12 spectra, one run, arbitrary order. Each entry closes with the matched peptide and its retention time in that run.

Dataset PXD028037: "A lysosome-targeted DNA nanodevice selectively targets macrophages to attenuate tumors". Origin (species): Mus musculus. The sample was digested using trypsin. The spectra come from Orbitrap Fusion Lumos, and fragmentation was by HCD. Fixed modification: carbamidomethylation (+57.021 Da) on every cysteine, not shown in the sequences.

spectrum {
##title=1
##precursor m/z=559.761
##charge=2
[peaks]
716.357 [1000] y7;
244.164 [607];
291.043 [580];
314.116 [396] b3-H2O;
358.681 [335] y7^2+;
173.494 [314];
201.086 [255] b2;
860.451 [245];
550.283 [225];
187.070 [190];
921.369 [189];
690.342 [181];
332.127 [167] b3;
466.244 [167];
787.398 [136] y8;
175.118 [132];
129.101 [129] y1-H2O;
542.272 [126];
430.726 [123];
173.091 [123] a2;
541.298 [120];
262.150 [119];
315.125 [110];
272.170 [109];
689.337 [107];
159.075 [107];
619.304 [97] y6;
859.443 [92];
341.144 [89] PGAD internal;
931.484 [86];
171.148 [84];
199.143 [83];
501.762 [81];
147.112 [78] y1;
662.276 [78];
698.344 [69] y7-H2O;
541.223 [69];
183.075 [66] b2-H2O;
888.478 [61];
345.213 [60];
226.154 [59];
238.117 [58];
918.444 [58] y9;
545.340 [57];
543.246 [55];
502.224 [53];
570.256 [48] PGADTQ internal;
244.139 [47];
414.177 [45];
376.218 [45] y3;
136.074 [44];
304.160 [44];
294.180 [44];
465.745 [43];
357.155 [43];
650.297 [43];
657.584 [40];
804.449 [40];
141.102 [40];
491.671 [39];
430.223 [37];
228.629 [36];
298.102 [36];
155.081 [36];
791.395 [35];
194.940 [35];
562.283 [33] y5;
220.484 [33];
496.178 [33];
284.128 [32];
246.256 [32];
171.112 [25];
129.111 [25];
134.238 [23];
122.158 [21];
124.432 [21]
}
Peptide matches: {"EAMAPGADTQK": "99%"}
RT (min): 24.8

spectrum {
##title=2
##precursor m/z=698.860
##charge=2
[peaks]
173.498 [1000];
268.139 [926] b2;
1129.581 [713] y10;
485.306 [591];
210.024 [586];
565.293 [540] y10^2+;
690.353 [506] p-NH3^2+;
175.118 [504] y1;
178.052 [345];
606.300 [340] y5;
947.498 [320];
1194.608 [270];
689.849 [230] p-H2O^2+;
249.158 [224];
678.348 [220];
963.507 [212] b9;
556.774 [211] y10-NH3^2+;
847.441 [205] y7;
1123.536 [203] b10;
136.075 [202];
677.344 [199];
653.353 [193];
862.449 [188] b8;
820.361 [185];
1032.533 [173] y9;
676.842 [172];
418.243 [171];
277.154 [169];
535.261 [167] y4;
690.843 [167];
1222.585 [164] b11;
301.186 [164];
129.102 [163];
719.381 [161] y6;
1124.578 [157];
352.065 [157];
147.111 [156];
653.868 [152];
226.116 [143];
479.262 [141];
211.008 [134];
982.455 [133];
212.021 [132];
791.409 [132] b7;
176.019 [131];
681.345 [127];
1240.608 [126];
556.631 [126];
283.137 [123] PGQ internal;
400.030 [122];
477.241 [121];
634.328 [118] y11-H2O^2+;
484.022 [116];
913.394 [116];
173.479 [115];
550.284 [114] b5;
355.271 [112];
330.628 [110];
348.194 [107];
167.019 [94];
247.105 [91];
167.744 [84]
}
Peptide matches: {"(-17.03)-QRPGQQIATCVR": "99%"}
RT (min): 54.7

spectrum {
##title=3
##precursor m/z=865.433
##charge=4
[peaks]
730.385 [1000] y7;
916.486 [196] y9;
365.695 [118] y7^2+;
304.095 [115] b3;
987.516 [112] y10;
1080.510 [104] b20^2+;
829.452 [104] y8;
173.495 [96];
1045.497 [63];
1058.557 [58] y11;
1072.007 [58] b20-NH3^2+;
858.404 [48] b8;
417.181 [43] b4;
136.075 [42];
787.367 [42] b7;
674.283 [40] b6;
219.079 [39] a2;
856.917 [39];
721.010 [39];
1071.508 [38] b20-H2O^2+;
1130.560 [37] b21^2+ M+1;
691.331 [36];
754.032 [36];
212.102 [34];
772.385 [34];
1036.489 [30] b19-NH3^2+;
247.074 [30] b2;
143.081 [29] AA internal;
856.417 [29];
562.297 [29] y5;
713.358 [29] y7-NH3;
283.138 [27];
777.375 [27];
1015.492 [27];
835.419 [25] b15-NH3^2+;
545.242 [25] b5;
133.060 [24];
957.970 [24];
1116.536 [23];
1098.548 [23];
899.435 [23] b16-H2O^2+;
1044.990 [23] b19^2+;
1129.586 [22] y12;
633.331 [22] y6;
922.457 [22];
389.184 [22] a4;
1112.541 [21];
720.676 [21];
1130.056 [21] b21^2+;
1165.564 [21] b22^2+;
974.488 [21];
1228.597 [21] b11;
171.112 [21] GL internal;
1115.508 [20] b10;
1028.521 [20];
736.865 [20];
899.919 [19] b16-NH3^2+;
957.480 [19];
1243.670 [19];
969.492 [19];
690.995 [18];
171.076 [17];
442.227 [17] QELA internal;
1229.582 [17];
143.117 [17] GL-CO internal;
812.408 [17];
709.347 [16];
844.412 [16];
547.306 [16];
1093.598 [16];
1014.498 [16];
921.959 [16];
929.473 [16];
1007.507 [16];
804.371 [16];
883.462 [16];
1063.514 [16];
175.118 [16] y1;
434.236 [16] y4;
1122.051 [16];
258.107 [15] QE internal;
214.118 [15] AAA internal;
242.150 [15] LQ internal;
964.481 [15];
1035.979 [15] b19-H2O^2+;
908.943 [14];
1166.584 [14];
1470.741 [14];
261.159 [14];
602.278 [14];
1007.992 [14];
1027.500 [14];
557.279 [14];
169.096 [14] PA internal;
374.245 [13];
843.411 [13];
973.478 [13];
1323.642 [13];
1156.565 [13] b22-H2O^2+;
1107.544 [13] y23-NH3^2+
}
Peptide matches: {"DMGLQELAEQLQTTKEESGAVAAAASVPAQSTAR": "99%"}
RT (min): 159.7

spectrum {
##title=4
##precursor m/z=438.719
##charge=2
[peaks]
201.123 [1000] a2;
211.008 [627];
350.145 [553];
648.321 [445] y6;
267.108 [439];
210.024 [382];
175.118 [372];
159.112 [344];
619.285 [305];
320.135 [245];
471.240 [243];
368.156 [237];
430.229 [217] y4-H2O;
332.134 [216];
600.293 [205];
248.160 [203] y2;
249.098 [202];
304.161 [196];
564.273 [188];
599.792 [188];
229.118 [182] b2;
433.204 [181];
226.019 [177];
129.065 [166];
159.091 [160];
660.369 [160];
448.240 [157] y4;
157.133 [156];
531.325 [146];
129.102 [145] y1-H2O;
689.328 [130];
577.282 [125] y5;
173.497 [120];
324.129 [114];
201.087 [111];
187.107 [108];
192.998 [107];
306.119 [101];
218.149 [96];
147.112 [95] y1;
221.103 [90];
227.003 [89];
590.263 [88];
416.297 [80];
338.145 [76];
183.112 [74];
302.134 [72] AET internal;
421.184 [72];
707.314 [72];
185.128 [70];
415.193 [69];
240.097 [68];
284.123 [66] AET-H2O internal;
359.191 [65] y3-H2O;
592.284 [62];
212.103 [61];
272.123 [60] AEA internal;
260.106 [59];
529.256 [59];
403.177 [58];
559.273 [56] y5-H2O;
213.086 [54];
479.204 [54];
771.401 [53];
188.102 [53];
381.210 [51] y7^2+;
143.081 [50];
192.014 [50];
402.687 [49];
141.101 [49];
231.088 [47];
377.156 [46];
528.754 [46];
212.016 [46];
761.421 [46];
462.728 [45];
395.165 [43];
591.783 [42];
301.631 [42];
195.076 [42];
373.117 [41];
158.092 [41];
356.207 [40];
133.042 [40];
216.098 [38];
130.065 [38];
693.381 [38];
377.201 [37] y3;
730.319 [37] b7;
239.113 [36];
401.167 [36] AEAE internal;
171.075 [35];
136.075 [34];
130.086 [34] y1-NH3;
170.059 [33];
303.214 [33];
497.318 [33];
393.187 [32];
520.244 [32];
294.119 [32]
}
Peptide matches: {"DLAEAETK": "99%"}
RT (min): 27.1

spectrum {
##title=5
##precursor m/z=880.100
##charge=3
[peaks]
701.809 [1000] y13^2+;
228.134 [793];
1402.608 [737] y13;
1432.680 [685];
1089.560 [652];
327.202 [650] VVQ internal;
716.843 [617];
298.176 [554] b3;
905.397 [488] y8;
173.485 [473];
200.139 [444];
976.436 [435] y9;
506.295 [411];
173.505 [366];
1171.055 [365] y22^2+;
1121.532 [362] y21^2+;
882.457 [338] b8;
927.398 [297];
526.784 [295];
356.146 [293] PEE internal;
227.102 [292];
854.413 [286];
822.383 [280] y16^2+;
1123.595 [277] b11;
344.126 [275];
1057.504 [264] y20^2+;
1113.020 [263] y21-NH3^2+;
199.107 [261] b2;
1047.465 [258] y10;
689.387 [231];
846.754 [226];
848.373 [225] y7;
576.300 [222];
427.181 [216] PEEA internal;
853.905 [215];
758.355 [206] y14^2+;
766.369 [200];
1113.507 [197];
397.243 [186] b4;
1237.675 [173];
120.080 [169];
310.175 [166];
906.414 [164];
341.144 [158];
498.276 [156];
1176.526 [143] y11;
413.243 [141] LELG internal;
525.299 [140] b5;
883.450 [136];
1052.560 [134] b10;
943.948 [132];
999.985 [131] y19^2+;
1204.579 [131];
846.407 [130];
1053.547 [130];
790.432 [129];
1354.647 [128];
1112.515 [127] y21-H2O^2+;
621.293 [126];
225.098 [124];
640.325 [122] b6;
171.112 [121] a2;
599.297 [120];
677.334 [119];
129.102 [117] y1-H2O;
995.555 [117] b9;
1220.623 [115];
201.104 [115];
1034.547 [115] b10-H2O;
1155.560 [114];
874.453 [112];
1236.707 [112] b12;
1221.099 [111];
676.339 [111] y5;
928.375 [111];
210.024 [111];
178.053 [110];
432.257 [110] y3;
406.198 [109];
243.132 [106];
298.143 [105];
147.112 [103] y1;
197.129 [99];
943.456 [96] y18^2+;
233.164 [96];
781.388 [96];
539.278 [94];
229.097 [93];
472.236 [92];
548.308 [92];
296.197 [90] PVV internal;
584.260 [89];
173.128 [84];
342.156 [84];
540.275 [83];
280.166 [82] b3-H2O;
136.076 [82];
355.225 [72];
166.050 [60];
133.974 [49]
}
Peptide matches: {"TPVVQDLELGALPEEAAGGDEDREK": "99%"}
RT (min): 127.0

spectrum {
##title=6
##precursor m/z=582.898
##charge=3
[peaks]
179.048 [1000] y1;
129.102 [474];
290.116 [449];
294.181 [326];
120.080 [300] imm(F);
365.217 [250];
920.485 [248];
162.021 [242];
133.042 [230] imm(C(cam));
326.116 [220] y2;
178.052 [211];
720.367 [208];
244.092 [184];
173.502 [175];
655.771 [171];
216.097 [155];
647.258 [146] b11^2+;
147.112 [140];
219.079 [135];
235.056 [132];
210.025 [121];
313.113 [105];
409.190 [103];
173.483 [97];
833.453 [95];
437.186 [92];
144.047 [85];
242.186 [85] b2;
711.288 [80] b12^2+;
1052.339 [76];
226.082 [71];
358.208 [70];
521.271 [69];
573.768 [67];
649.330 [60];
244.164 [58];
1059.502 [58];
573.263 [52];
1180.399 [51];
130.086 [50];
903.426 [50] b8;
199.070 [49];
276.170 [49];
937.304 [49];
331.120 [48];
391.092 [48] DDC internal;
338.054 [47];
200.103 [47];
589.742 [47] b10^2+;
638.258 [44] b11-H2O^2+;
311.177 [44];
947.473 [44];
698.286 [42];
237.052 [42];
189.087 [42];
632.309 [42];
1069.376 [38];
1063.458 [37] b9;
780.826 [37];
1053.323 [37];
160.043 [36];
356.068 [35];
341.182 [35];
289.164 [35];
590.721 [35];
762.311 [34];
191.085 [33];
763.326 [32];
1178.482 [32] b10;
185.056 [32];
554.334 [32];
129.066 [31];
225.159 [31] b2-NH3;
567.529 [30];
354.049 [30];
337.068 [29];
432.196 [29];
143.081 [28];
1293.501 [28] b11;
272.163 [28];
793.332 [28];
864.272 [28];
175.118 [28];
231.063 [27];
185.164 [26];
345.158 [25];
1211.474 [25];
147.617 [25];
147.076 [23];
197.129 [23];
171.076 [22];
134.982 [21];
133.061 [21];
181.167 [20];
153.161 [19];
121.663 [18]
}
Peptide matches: {"LKGMKDDDCDDQFC": "98%"}
Further peaks fit a co-eluting peptide: NESLAQYNPK, 2+, precursor 582.29. Ions: y1 147.112, b2 244.092, y2 244.164, y3 358.208, y4 521.271, y5 649.330, y6 720.367, y7 833.453, y8 920.485
RT (min): 47.6

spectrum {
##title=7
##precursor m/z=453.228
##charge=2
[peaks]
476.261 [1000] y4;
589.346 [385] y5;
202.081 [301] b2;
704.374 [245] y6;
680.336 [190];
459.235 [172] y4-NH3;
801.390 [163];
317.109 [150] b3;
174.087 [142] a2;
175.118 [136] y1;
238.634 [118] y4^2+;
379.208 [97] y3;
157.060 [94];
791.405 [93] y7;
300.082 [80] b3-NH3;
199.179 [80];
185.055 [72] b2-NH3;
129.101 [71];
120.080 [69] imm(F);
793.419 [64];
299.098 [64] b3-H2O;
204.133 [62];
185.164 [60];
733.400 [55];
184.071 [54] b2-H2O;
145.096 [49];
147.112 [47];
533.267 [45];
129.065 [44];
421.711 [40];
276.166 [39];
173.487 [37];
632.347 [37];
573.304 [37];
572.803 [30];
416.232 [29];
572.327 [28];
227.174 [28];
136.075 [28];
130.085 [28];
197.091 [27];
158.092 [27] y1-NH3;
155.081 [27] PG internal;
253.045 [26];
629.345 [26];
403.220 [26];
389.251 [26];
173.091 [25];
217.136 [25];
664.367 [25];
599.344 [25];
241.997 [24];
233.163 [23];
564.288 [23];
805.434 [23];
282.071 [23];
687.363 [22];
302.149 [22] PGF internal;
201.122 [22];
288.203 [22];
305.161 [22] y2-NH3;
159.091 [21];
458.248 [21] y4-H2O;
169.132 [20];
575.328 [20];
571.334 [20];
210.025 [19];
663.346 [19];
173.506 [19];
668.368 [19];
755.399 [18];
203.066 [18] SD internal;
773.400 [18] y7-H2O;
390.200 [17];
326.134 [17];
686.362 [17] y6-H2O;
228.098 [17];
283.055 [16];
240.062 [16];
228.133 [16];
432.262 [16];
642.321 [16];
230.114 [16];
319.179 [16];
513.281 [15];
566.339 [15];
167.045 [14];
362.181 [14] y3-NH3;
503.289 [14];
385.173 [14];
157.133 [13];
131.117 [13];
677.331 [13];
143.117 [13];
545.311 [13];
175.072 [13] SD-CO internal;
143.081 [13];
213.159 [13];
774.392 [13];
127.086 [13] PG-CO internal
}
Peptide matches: {"NSDLPGFR": "99%"}
RT (min): 69.7

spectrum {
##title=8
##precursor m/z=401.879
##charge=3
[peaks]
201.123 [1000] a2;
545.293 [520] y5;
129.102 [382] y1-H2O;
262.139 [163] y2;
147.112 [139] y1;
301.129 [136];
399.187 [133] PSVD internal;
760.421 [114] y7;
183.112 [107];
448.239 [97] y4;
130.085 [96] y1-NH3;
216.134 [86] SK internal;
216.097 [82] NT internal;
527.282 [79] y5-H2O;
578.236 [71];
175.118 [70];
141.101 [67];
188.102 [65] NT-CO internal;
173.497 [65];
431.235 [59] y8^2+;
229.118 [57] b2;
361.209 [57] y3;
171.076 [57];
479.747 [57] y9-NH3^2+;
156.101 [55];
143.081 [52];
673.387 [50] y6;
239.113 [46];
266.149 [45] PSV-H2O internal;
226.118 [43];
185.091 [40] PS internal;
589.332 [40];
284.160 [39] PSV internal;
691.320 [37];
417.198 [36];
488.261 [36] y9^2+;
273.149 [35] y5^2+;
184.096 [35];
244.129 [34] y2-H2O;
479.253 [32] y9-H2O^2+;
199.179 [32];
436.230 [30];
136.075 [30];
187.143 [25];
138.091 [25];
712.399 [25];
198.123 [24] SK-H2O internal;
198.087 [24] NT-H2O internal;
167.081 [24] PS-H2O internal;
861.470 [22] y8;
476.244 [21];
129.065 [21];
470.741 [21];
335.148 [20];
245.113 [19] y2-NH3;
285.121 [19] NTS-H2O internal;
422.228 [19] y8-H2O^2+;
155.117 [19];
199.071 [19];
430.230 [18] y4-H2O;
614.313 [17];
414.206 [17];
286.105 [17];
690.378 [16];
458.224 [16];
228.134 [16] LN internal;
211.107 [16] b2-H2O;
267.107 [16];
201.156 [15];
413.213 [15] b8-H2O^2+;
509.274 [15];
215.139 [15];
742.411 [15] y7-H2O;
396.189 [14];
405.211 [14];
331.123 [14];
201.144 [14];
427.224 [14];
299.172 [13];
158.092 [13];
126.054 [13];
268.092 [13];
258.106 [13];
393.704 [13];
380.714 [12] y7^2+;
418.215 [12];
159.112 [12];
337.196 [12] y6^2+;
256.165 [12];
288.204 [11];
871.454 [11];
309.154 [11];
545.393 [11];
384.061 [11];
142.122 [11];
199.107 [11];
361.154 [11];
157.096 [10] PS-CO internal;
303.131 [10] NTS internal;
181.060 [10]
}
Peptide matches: {"DLNTSKPSVDK": "99%"}
RT (min): 27.6

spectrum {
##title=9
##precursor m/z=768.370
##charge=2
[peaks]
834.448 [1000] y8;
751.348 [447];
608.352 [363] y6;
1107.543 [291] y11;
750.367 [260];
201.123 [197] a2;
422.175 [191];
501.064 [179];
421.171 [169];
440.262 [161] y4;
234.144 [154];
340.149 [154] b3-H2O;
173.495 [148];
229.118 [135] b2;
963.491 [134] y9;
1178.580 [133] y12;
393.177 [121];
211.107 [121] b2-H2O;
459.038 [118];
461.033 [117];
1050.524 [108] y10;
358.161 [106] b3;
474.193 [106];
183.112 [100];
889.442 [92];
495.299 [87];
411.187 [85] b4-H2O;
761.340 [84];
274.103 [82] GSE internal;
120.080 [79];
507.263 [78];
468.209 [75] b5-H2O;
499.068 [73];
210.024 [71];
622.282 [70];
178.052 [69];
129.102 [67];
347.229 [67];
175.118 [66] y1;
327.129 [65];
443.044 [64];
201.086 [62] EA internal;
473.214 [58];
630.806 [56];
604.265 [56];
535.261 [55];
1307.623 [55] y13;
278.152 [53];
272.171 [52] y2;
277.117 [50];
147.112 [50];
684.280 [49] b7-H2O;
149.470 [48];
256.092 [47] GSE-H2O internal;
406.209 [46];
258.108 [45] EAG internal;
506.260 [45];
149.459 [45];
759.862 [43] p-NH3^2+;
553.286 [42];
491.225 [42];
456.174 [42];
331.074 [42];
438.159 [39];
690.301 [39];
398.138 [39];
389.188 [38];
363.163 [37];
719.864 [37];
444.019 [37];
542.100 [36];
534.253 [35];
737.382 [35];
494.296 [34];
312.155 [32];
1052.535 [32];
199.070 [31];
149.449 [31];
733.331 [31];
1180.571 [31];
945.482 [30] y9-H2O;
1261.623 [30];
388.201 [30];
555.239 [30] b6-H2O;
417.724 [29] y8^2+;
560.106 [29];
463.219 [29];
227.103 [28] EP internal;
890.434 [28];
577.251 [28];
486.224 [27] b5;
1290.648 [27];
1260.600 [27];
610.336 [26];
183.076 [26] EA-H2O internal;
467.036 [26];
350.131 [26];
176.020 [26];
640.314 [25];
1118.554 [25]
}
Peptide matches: {"EVEAGSEPEPAPAPR": "99%"}
RT (min): 45.1

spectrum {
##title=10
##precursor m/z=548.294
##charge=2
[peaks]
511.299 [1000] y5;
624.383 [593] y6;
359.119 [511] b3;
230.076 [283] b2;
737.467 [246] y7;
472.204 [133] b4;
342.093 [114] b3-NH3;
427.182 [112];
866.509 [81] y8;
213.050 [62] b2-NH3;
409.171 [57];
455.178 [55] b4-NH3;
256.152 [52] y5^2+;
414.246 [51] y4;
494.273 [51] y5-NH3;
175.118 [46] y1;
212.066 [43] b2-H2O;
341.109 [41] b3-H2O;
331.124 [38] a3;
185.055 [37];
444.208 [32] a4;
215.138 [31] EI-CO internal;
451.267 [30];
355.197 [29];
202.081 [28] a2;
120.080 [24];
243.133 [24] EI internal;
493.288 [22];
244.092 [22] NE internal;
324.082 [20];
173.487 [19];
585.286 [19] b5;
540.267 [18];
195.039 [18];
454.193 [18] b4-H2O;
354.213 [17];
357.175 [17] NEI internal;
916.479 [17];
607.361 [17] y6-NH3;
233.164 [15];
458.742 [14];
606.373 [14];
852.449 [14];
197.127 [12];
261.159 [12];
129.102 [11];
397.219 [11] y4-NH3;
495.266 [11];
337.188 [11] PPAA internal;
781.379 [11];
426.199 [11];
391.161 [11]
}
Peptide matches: {"DNEILPPAAR": "99%"}
RT (min): 73.8

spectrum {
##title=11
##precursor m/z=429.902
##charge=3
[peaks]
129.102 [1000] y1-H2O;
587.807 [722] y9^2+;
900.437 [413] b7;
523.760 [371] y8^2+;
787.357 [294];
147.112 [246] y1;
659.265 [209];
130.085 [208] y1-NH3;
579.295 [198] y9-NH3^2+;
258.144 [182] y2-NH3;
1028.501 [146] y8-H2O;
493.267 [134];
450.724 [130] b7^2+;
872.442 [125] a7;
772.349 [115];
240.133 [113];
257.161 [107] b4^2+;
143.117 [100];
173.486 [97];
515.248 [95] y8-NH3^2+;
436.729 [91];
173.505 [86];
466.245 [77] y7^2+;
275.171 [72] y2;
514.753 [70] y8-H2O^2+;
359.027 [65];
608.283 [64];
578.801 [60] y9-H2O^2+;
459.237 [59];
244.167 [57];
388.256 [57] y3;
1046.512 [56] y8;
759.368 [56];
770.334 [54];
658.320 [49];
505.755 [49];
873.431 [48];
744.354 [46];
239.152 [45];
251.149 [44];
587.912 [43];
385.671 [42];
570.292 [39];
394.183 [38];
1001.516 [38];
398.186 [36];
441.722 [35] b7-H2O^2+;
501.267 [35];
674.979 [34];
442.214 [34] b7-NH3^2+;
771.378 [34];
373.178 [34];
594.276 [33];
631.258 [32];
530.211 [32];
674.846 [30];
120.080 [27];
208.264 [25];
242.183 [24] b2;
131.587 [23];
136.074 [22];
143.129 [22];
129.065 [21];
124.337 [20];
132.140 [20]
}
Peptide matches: {"IKDREEEIQK": "99%"}
RT (min): 17.3

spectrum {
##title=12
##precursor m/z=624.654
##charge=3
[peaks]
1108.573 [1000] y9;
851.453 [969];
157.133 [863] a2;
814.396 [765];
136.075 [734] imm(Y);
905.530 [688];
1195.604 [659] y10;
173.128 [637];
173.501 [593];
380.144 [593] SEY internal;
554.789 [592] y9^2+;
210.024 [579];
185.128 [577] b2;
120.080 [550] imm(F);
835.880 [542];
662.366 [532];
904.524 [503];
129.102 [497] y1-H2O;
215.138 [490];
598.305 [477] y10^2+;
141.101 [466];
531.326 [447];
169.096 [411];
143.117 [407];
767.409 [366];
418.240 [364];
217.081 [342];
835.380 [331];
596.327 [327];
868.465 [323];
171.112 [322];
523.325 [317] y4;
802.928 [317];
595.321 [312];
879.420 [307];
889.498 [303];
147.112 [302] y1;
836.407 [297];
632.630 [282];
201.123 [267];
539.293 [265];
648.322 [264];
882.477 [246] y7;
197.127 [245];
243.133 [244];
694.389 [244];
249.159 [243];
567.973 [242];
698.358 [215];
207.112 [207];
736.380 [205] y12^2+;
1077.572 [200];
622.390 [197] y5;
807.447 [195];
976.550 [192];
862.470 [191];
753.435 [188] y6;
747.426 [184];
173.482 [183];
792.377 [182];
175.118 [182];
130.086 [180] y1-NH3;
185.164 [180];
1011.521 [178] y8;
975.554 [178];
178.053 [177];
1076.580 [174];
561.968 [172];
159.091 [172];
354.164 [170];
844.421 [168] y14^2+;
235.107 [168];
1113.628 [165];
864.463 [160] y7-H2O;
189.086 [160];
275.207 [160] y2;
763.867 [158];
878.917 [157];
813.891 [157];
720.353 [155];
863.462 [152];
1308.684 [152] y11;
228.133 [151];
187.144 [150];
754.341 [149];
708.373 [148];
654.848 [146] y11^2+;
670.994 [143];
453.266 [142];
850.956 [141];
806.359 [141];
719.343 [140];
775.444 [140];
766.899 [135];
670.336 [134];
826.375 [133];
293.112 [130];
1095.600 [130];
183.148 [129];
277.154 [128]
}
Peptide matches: {"LASEYLSPEEMVTFKK": "99%"}
Further peaks fit a co-eluting peptide: QISRPSAAGINLMIGSVR, 3+, precursor 624.02. Ions: y1 175.118, y4 418.240, y5 531.326, y6 662.366, b9 868.465, y8 889.498
RT (min): 117.3